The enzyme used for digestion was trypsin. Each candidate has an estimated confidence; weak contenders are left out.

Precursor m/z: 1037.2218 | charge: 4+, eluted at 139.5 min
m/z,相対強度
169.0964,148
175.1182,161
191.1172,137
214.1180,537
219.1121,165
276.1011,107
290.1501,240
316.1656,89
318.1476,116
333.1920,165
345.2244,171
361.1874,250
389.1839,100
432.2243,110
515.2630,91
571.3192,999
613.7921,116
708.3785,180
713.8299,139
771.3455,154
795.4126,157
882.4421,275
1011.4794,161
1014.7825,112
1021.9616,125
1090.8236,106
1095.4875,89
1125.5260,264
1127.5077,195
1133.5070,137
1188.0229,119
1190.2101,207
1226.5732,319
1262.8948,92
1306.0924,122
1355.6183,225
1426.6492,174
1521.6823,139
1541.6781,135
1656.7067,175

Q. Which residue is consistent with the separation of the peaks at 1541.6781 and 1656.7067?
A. They sit 115.0286 apart, and that matches aspartate (D) (residue mass 115.0269).

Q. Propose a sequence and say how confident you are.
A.
#1 AAAFAM[Oxidation]GLQDIDESVHVNAFSDALDDAETNESSHPEGIR, very strong

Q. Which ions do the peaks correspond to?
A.
ion	m/z
y1	175.1182
int AF-CO	191.1172
b3	214.1180
int AF	219.1121
int AM[Oxidation]G	276.1011
int AAF	290.1501
int M[Oxidation]GL	318.1476
a4	333.1920
y3	345.2244
b4	361.1874
int AM[Oxidation]GL	389.1839
b5	432.2243
b6-CH4SO	515.2630
y5	571.3192
y11^2+	613.7921
y6	708.3785
y13^2+	713.8299
y14^2+	771.3455
y7	795.4126
y8	882.4421
y9	1011.4794
y20^2+	1095.4875
y10	1125.5260
y22^2+	1188.0229
y11	1226.5732
y24^2+	1306.0924
y12	1355.6183
y13	1426.6492
y14	1541.6781
y15	1656.7067